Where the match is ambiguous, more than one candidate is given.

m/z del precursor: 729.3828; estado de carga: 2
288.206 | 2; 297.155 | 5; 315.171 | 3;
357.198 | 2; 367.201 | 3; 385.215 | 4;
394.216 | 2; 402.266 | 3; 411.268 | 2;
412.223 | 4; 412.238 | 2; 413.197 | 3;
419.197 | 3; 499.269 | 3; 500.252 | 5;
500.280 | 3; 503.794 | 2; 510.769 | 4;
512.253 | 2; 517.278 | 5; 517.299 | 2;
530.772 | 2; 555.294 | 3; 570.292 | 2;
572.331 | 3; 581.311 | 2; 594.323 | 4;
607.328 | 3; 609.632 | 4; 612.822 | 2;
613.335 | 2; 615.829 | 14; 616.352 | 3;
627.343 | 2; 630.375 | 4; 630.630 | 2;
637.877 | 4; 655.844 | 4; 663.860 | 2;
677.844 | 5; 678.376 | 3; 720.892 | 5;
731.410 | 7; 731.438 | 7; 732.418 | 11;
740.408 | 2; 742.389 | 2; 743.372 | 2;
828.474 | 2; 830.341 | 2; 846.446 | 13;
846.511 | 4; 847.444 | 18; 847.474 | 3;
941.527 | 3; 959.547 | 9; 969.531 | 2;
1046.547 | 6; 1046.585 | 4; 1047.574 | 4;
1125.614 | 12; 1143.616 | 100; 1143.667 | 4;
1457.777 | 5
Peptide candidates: {"GGLSPSLDTLDNIR": "confident"}
PTMs: none
Theoretical neutral mass: 1456.7522 Da
Precursor mass error: -0.8 ppm
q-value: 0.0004
Measured neutral mass: 1456.751 Da
Specificity: one end was not made by the enzyme
Residues whose order the peaks leave open: G1-L3, S6-L7, D11-N12, I13-R14
Peak labels: y10 1143.616 | y11^2+ 615.829 | y7 846.446 | y10-H2O 1125.614 | y6 731.410 | y9 1046.547 | y4 517.278 | b4-H2O 297.155 | parent 1457.777 | y4-NH3 500.252 | b7-H2O 594.323 | b5 412.223 | y3-NH3 385.215 | y5 630.375 | b4 315.171 | y4-H2O 499.269 | y8-H2O 941.527 | internal-PSLDTL 627.343 | y5-NH3 613.335 | b5-H2O 394.216 | y12-NH3^2+ 663.860 | y2 288.206

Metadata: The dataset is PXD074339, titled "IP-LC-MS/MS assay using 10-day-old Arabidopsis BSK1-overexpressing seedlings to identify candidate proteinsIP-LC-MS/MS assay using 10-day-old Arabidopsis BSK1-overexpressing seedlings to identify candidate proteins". The sample is from Arabidopsis thaliana. The sample: material: seedlings; time: 10 days; extract: anti-GFP immunoprecipitation. Enzyme: trypsin. Tandem mass spectra were obtained on timsTOF Pro by means of CID fragmentation.